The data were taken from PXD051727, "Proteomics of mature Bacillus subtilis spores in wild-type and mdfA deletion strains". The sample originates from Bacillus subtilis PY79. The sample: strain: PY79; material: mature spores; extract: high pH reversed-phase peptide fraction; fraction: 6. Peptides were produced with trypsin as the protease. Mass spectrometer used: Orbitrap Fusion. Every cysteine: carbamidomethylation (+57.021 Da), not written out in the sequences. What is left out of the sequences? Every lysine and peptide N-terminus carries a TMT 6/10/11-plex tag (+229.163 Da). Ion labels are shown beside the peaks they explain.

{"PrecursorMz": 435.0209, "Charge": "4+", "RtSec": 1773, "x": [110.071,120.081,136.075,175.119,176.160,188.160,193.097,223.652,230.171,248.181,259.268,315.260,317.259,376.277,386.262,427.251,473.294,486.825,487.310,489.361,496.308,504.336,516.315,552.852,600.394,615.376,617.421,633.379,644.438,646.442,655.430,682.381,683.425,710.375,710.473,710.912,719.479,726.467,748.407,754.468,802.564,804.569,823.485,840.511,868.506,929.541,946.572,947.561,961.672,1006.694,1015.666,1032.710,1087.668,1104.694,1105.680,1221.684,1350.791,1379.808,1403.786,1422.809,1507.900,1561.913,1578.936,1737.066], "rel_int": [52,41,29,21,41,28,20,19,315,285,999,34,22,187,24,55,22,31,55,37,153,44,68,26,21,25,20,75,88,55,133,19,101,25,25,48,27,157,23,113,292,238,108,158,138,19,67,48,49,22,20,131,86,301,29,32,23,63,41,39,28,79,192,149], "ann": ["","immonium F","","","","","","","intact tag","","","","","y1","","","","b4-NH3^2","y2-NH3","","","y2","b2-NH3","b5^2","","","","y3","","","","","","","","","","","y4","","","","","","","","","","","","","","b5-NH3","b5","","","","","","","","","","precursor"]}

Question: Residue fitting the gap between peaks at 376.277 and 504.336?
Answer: A residue mass of 128.059, that of glutamine (Q), matches the observed gap of 128.059.

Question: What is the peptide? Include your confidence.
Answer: RFVKDEQK
Probability correct: 0.99

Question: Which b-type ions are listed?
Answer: b5.

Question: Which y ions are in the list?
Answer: y1, y2, y3 and y4.

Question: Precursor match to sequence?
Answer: From the calculated m/z, 435.0211, an error of -0.5 ppm follows.

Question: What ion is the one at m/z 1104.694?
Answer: m/z 1104.694 corresponds to b5, i.e. the first 5 residues (RFVKD), charge 1+.